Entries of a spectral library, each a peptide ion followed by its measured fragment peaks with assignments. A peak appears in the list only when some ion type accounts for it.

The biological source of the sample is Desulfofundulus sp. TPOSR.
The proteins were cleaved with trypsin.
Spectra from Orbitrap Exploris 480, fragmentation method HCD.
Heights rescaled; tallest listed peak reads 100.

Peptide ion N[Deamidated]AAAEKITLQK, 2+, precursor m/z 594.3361
101.072 : 18 [imm. Q]
129.103 : 100 [y1-H2O]
130.088 : 29 [y1-NH3]
147.113 : 51 [y1]
159.077 : 63 [a2]
187.072 : 78 [b2]
258.111 : 76 [b3]
258.145 : 23 [y2-NH3]
275.174 : 17 [y2]
329.148 : 23 [b4]
388.257 : 19 [y3]
465.788 : 39 [y8++]
489.310 : 34 [y4]
501.305 : 75 [y9++]
536.829 : 23 [y10++]
585.823 : 39 [prec-NH3++]
602.393 : 25 [y5]
681.361 : 21 [b7-H2O]
699.374 : 25 [b7]
730.487 : 47 [y6]
782.416 : 20 [b8-H2O]
800.426 : 17 [b8]
859.526 : 54 [y7]
895.495 : 18 [b9-H2O]
913.521 : 20 [y8-NH3]
930.563 : 64 [y8]
1001.616 : 41 [y9]
Match probability: 99%